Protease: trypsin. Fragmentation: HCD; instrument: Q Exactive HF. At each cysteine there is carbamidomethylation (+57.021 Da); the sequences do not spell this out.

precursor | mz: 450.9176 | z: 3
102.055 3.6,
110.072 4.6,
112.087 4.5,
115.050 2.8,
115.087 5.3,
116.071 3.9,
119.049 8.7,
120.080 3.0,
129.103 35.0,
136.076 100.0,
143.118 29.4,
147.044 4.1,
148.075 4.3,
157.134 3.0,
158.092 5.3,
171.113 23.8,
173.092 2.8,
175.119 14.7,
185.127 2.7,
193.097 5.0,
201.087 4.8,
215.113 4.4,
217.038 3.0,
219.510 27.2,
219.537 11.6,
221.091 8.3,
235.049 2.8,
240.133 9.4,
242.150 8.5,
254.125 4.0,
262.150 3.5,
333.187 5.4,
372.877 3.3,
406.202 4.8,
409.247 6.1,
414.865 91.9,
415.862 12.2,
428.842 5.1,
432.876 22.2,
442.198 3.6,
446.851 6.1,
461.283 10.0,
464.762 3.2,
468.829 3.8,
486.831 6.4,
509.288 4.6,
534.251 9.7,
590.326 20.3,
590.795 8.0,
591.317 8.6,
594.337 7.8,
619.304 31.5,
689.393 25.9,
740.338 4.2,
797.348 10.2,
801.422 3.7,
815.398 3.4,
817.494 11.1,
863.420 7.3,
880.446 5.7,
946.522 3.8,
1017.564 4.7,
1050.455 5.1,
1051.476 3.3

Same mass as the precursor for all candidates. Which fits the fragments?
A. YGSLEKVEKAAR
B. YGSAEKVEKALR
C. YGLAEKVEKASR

C, that is, YGLAEKVEKASR.

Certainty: 99%
Ions assigned: 175.119: y1 | 262.150: y2 | 333.187: y3 | 461.283: y4 | 590.326: y5 | 689.393: y6 | 817.494: y7 | 409.247: y7++ | 946.522: y8 | 1017.564: y9 | 509.288: y9++ | 594.337: y11++ | 221.091: b2 | 534.251: b5 | 158.092: y1-NH3 | 464.762: y8-H2O++ | 193.097: a2 | 242.150: GLA internal | 102.055: E immonium | 112.087: R-NH3 immonium | 136.076: Y immonium